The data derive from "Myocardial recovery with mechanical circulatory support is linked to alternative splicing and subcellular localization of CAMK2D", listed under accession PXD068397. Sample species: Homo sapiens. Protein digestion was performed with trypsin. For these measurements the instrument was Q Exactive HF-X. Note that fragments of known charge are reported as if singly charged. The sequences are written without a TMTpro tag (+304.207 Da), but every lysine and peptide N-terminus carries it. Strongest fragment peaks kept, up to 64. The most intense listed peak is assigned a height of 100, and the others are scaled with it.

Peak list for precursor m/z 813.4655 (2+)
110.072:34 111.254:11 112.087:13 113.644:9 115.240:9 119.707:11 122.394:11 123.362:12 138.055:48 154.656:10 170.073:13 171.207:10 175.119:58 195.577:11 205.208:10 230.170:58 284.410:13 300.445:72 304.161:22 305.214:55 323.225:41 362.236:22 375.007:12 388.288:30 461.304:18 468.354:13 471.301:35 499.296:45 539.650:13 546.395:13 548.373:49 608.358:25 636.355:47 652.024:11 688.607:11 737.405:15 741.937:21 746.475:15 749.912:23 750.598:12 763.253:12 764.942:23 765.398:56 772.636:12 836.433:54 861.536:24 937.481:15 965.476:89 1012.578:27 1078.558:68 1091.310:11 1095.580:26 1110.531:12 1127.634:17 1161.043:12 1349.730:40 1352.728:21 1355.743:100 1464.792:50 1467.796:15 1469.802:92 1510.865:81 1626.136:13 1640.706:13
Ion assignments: b6 965.48; b8 1510.87; b7 1078.56; b4 765.40; whole tag 305.21; b5 836.43; y2 548.37; b3 636.36; b2 499.30; a2 471.30; imm(H) 110.07; a3 608.36; y5 861.54; b1 362.24; y7 1127.63; AEIK internal 746.48; a4 737.41; a6 937.48
Leading candidate: GHHEAEIKP - tentative, 50%; GHHEAELKP - tentative, 50%
Precursor neutral mass: 1624.916 Da